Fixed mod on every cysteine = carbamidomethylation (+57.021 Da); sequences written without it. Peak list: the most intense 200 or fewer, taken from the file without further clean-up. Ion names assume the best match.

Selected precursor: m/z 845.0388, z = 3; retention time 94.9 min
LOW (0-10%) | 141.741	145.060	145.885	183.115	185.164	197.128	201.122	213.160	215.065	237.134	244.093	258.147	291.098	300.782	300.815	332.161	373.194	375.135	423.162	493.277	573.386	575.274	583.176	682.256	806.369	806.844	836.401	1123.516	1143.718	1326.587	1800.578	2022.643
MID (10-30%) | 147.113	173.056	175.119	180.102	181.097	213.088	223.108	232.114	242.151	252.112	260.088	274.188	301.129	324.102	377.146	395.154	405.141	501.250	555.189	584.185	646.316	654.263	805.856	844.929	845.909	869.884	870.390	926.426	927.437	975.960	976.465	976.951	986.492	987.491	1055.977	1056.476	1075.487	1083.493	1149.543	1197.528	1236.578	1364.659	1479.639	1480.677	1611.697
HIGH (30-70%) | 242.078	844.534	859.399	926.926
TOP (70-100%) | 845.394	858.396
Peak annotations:
| m/z | ion |
|---|---|
| 858.396 | y7 |
| 859.399 | y7 iso1 |
| 242.078 | b3-18 |
| 926.926 | y15(2+) iso1 |
| 260.088 | b3 |
| 986.492 | y8 |
| 926.426 | y15(2+) |
| 242.151 | int(LQ) |
| 274.188 | y2 |
| 175.119 | y1 |
| 869.884 | y14(2+) |
| 173.056 | b2 |
| 405.141 | b4-18 |
| 987.491 | y8 iso1 |
| 1149.543 | y9 |
| 1055.977 | y17(2+) |
| 1056.476 | y17(2+) iso1 |
| 646.316 | y5 |
| 1236.578 | y10 |
| 976.465 | y16(2+) iso1 |
| 555.189 | a5 |
| 213.088 | int(PD) |
| 501.250 | int(CVLQ) |
| 805.856 | y13(2+) |
| 1364.659 | y11 |
| 870.390 | y14(2+) iso1 |
| 975.960 | y16(2+) |
| 324.102 | int(YC) |
| 583.176 | b5 |
| 682.256 | b6 |
| 244.093 | int(DQ) |
| 213.160 | int(VL) |
| 185.164 | int(VL-28) |
| 575.274 | y9(2+) |
| 375.135 | int(QMD) |
| 145.060 | a2 |
Best candidate: N[+0.9840]GSYCVLQMDQSYKPDENEVR
Match probability: 0.98
Other contenders: none close
Theoretical neutral mass: 2532.0897 Da | Explained intensity: 53% | Protein match: Bifunctional purine biosynthesis protein ATIC (Atic, O35567) | Protein positions: 359-379

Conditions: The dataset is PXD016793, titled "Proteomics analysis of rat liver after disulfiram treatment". Sample species: Rattus norvegicus. Experimental condition: strain: Sprague-Dawley; material: liver; treatment: disulfiram; dose: 100 mg/kg body weight; medium: standard diet; time: 12 weeks. Proteins were proteolysed with trypsin. The measurements used Q Exactive as the mass spectrometer and HCD for fragmentation.